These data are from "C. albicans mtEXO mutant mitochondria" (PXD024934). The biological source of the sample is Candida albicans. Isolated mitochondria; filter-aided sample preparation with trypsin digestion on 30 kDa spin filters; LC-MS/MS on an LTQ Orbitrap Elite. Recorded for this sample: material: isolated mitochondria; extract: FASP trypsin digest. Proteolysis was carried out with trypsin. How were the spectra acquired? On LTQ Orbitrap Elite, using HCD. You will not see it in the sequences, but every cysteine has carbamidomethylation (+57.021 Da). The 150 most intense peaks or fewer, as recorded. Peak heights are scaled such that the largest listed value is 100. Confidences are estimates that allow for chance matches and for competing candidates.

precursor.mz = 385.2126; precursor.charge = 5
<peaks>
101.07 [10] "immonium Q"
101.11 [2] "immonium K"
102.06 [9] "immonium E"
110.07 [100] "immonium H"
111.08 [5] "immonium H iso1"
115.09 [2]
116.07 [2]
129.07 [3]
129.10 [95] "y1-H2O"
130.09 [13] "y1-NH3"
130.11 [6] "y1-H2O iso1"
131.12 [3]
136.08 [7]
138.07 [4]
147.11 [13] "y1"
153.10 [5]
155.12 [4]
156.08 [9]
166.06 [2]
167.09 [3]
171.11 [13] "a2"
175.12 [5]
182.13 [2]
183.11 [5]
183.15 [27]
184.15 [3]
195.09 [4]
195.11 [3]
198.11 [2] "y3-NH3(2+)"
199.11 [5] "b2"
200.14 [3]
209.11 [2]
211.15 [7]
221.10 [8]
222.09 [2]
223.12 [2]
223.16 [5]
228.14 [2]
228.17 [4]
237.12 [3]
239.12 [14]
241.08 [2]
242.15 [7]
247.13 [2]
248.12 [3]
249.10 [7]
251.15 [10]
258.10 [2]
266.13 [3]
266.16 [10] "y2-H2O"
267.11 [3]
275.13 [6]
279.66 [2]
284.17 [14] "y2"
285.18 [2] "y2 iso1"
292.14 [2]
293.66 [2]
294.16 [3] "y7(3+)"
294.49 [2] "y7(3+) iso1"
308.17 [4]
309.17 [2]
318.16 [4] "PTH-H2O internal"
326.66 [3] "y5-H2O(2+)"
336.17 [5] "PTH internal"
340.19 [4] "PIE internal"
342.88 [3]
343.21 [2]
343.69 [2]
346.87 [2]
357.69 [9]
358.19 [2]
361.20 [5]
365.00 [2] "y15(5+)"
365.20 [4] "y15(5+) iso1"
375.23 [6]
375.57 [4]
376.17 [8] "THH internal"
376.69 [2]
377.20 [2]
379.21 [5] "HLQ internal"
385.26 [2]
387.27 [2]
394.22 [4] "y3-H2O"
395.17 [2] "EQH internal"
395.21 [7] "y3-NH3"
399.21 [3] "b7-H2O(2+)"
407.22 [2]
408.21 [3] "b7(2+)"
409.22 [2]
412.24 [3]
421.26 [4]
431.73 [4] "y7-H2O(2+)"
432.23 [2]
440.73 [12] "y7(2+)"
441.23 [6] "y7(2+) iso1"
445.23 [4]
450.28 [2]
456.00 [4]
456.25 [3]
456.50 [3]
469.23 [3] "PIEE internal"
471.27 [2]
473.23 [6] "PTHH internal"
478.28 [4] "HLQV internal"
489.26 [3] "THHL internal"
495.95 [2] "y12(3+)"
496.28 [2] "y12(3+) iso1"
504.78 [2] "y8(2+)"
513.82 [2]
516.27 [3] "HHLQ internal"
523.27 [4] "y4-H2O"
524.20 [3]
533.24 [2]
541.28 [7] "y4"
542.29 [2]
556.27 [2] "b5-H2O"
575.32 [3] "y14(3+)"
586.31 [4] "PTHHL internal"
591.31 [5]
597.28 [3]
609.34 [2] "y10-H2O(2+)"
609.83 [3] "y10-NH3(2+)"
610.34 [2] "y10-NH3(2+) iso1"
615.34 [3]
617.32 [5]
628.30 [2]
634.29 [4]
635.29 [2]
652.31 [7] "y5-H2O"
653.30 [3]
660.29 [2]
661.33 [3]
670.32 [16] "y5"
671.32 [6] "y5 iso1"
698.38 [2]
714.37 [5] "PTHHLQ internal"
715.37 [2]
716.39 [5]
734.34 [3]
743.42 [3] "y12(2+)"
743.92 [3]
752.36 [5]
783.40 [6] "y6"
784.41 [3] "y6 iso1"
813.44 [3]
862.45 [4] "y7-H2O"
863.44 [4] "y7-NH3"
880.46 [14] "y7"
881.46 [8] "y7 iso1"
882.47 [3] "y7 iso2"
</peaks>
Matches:
- TPTHHLQVKPIEEQHK (very high)
Chemical formula: C85H136N26O25 | Theoretical neutral mass: 1921.0170 Da | Error: +5.0 ppm | Matched intensity: 60% | Bonds covered: 11 of 15 | Taxon: Candida albicans | Precursor neutral mass: 1921.027 Da | Residues whose order the peaks leave open: T3-H4, H5-Q7, E13-Q14